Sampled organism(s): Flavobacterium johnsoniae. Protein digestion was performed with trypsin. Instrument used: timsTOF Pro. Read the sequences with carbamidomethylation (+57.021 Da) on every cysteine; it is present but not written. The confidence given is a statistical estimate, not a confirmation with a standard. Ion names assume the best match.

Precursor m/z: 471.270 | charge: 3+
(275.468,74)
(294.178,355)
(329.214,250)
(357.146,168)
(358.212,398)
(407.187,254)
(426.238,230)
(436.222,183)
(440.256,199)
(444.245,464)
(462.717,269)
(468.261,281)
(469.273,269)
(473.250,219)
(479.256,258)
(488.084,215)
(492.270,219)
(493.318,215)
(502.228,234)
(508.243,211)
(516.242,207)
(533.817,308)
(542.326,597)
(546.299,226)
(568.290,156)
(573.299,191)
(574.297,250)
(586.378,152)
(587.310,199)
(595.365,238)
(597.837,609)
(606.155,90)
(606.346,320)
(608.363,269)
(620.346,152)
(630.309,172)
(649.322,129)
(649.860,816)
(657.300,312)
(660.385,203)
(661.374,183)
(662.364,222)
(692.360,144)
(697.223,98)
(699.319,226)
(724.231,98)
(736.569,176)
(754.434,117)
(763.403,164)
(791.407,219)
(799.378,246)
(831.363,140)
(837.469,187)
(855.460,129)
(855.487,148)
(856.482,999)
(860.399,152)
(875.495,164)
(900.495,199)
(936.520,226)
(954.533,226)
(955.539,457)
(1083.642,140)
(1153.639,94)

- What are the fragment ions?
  [(294.178, "y2 +FK"), (479.256, "y4 +NA"), (754.434, "y6 +FK"), (855.460, "y7 +T"), (954.533, "y8 +V"), (606.346, "y10^2+ +EK"), (649.860, "y11^2+ +S"), (837.469, "y7-18"), (936.520, "y8-18"), (597.837, "y10-17^2+"), (440.256, "b4-18"), (329.214, "int. KVT"), (444.245, "int. SEKV")]

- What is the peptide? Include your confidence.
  {"ISEKVTFKNAFK": 0.99}

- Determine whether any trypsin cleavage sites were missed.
  After K4 and K8; 2 in total.

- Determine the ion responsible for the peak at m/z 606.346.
  What appears at m/z 606.346 is y10^2+, namely the last 10 residues (EKVTFKNAFK), charge 2+.